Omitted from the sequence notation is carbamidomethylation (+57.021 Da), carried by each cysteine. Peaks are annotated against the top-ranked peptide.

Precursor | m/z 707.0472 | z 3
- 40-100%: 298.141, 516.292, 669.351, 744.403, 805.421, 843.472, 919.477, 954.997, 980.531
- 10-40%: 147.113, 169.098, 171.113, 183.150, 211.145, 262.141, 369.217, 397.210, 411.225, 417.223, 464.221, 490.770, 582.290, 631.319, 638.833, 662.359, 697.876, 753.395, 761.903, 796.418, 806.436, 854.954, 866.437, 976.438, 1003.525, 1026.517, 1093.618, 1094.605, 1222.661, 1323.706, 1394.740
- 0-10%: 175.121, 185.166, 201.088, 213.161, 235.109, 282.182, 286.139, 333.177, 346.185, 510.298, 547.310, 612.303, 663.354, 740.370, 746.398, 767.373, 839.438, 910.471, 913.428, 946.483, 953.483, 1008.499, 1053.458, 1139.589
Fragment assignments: {"y1": 175.121, "y3": 346.185, "y4": 417.223, "y5": 516.292, "y6": 631.319, "y7": 744.403, "y8": 843.472, "y9": 980.531, "y9 2+": 490.770, "y10": 1093.618, "y10 2+": 547.310, "y11": 1222.661, "y12": 1323.706, "y12 2+": 662.359, "y13": 1394.740, "y13 2+": 697.876, "y14 2+": 761.903, "y15 2+": 805.421, "y16 2+": 854.954, "y17 2+": 919.477, "y18 2+": 954.997, "y19 2+": 1003.525, "y19 3+": 669.351, "b2": 211.145, "b3": 282.182, "b4": 411.225, "b5": 510.298, "b8": 796.418, "b10": 1026.517, "b11": 1139.589, "b12 2+": 638.833, "y14-NH3 2+": 753.395, "y17-H2O 2+": 910.471, "y18-NH3 2+": 946.483, "b10-H2O": 1008.499, "a2": 183.150, "internal PA": 169.098, "internal VA": 171.113, "internal VL-CO": 185.166, "internal AE": 201.088, "internal VL": 213.161, "internal DVA": 286.139, "internal PAE": 298.141, "internal PAEV": 397.210, "internal PAEVSQ": 612.303}
Possible peptides: {"IPAEVSQATELHVLDVAGNR": "99%"}
Modifications: none
Share of listed intensity explained: 83%
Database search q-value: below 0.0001
Protein match: Leucine-rich repeat-containing protein 1 (LRRC1, Q9BTT6)
Location: 350-369
Species: Homo sapiens
Neutral mass: 2118.120 Da

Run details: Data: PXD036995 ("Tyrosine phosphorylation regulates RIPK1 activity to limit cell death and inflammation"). The sample was obtained from Homo sapiens. The study asks how tyrosine phosphorylation of RIPK1 regulates TNF-induced cell death and inflammation. For the proteomics part, Flag-tagged human RIPK1 was overexpressed in HEK293T cells and immunoprecipitated to identify associated proteins, including candidate kinases, by LC-MS/MS of excised gel bands. Experimental condition: strain: HEK293T; material: cells; genotype: overexpression of Flag-tagged human RIPK1; treatment: anti-Flag pull-down of Flag-RIPK1; extract: anti-Flag immunoprecipitate, in-gel tryptic digest. Digestion of the proteins employed trypsin. MS2 spectra: HCD, acquired on Orbitrap Fusion.